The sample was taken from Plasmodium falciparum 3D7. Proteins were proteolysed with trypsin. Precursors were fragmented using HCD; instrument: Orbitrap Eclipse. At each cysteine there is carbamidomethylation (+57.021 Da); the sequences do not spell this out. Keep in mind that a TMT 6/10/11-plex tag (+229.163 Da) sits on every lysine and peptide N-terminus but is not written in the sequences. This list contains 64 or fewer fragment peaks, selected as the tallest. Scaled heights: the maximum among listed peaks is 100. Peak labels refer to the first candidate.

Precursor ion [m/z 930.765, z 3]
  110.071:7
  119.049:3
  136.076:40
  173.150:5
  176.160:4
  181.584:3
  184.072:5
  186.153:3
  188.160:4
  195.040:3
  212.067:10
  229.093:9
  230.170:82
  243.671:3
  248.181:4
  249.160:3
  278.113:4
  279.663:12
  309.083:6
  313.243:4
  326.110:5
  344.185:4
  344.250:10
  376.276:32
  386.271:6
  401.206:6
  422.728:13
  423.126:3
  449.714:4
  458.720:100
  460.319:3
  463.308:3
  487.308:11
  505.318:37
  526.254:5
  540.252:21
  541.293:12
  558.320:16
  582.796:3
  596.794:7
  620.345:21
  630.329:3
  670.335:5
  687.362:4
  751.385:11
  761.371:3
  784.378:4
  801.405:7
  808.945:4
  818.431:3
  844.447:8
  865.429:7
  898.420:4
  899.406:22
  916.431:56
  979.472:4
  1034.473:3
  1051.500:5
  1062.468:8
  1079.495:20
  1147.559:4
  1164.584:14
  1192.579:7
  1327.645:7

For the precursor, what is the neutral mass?
Applying (m/z − 1.00728) × 3 yields 2789.273 Da.

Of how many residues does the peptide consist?
It has 19 residues.

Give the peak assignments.
Y immonium 136.08, int. NN 229.09, tag ion 230.17, int. YN 278.11, b3++ 279.66, b4++ 344.19, y1 376.28, b1 386.27, b5++ 401.21, b6-H2O++ 449.71, b6++ 458.72, y2-H2O 487.31, y2 505.32, b7++ 540.25, b3-NH3 541.29, b3 558.32, b8++ 596.79, y3 620.35, b4-NH3 670.34, b4 687.36, y4 751.39, b5-NH3 784.38, b5 801.41, y5 865.43, b6-H2O 898.42, b6-NH3 899.41, b6 916.43, y6 979.47, a7 1051.50, b7-NH3 1062.47, b7 1079.50, a8 1164.58, b8 1192.58

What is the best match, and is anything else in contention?
* RGDENDYIYNNNNNNMDEK 99%

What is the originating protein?
Uncharacterized protein (PF3D7_0307700, O97255), residues 719 to 737.

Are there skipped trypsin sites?
The number of missed sites is 1: after R1.

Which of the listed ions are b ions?
b1, b3, b4, b5, b6, b7 and b8.